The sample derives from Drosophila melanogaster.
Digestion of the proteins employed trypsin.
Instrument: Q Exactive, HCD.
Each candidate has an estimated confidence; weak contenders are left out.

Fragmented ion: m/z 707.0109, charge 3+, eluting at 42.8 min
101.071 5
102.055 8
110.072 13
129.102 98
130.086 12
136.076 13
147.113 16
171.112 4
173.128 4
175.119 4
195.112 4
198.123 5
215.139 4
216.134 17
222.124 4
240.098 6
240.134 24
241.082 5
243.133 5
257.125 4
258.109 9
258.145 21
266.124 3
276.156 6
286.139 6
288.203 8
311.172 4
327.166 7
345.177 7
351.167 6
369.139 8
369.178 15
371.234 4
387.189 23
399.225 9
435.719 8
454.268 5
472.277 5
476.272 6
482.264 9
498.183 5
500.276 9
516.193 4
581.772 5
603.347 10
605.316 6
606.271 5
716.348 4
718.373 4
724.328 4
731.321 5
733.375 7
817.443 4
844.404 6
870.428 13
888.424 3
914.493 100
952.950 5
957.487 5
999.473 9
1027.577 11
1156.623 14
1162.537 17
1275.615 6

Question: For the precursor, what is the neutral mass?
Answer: Take the m/z, subtract 1.00728, multiply what remains by 3, and you get 2118.011 Da.

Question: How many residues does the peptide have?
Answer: The peptide has 17 residues.

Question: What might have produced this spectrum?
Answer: SKEEQELIYEHQESLEK
Reliability: 99%

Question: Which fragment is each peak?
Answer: [(101.071, "immonium Q"), (102.055, "immonium E"), (110.072, "immonium H"), (129.102, "y1-H2O"), (130.086, "y1-NH3"), (136.076, "immonium Y"), (147.113, "y1"), (198.123, "b2-H2O"), (216.134, "b2"), (258.145, "y2-H2O"), (276.156, "y2"), (327.166, "b3-H2O"), (345.177, "b3"), (369.178, "KEE-H2O internal"), (387.189, "KEE internal"), (435.719, "y7^2"), (476.272, "y4"), (516.193, "EEQE internal"), (581.772, "y9^2"), (605.316, "y5"), (716.348, "y6-NH3"), (731.321, "b6"), (733.375, "y6"), (844.404, "b7"), (870.428, "y7"), (957.487, "b8"), (999.473, "y8"), (1162.537, "y9"), (1275.615, "y10")]

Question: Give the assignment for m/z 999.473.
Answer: Peak at m/z 999.473, assigned y8: the last 8 residues (EHQESLEK), charge 1+.

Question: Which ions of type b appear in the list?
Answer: b2, b3, b6, b7 and b8.

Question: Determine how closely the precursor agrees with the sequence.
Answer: Taking 707.0112 as the calculated m/z, the error equals -0.4 ppm.

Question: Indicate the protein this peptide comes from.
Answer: GEO12024p1 (Dmel\CG15019, Q9VZC8), residues 66 to 82.